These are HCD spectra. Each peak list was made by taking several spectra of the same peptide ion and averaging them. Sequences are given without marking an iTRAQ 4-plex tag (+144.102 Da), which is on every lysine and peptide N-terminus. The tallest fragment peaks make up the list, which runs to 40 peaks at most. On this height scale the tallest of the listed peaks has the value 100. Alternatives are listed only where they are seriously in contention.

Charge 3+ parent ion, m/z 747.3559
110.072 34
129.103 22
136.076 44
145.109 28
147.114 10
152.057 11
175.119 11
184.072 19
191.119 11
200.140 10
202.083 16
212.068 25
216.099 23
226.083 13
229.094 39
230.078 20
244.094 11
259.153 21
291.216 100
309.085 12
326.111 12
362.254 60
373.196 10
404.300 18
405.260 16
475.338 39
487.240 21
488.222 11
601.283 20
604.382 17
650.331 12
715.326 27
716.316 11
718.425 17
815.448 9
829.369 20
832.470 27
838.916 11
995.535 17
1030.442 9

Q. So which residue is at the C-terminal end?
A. That is lysine (K).

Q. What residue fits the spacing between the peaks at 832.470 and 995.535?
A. It works out to 163.065, which fits tyrosine (Y) (residue mass 163.063).

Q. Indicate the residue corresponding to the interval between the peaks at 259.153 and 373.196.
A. The separation is 114.043, consistent with asparagine (N) at residue mass 114.043.

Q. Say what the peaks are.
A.
- 291.216: y1
- 362.254: y2
- 475.338: y3
- 604.382: y4
- 718.425: y5
- 832.470: y6
- 995.535: y7
- 259.153: b1
- 373.196: b2
- 487.240: b3
- 601.283: b4
- 715.326: b5
- 829.369: b6
- 1030.442: b8
- 815.448: y6-NH3
- 184.072: int(NS-H2O)
- 202.083: int(NS)
- 216.099: int(NT)
- 226.083: int(NE-H2O)
- 229.094: int(NN)
- 244.094: int(NE)
- 136.076: Y immonium
- 145.109: whole tag

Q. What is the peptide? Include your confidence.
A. NNNNNNSNNTYNNELAK, 0.99

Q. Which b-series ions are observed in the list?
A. b1, b2, b3, b4, b5, b6 and b8.

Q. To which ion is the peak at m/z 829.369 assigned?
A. m/z 829.369 represents b6, namely the first 6 residues (NNNNNN), charge 1+.